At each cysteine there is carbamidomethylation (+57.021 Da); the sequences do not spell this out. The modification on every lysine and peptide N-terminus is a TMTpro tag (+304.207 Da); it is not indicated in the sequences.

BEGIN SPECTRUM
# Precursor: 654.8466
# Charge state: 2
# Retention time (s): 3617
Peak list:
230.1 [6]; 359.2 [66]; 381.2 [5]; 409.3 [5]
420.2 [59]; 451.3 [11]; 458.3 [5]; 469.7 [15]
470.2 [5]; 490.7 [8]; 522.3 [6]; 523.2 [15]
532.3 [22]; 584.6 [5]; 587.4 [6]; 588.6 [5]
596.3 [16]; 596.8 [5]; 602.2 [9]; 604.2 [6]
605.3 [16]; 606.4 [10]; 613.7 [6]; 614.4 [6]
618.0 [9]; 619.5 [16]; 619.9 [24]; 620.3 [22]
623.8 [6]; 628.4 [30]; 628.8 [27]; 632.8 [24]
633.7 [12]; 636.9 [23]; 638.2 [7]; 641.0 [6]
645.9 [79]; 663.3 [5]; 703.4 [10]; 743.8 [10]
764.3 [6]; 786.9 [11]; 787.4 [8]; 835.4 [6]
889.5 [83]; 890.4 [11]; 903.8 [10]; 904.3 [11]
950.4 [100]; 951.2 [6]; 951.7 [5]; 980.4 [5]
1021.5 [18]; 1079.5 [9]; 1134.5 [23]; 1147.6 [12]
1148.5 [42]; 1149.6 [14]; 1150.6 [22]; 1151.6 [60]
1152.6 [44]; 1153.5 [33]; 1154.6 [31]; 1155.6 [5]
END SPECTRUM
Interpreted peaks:
| m/z | ion |
|---|---|
| 359.2 | y3 +AIR |
| 703.4 | y7 |
| 889.5 | y8 +W |
| 420.2 | b1 +D |
| 663.3 | b3 +WG |
| 764.3 | b4 +T |
| 835.4 | b5 +A |
| 950.4 | b6 +D |
| 1021.5 | b7 +A |
| 1134.5 | b8 +I |
| 628.4 | y6-H2O |
| 645.9 | precursor-H2O^2 |
| 890.4 | y8 iso1 |
Likeliest peptide: DWGTADAIR (almost certain)
Modifications: only the fixed ones
Chemical formula: C51[13C]7H90N14[15N]2O18
Mass error: -0.6 ppm
Share of listed intensity explained: 41%
Bond coverage: 8 of 8
Species: Streptomyces formicae
Measured neutral mass: 1307.679 Da
Order taken from the database: none

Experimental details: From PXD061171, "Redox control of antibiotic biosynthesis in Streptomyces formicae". The origin of the sample is Streptomyces formicae. enzyme=trypsin. For these measurements the instrument was Orbitrap Eclipse and fragmentation was done by CID. MS2 resolution: low (0.5 m/z tolerance).